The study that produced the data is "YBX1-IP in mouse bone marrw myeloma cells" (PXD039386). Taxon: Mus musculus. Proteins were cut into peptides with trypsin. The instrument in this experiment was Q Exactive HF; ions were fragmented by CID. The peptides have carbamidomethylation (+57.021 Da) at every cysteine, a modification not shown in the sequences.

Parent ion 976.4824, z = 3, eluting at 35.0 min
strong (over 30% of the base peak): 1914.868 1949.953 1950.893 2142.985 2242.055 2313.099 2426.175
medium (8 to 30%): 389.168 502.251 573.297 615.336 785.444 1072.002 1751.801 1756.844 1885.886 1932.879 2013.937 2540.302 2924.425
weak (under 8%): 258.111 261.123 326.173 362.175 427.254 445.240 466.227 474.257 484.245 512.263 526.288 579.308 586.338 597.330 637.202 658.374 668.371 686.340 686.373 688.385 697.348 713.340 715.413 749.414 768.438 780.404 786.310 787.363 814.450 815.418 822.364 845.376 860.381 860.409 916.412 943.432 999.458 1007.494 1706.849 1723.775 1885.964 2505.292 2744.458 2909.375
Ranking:
  TSAELLAVEQELAQEEEEEELRPER	strong
Molecular formula: C122H199N33O50
Theoretical neutral mass: 2926.4044 Da
Precursor error: +7.2 ppm
Organism: Mus musculus
Neutral mass: 2926.425 Da
Residues the ladder does not order: T1-E4, L12-R25
Identified fragments: EQ internal (258.111), b4 (389.168), AELL internal (427.254), a5 (474.257), b5-18 (484.245), b5 (502.251), b6-18 (597.330), b6 (615.336), b7-18 (668.371), b7 (686.373), b8 (785.444), y17^2 (1072.002), y14 (1756.844), y15 (1885.886), y16 (2013.937), y17 (2142.985), y18 (2242.055), y19 (2313.099), y20 (2426.175)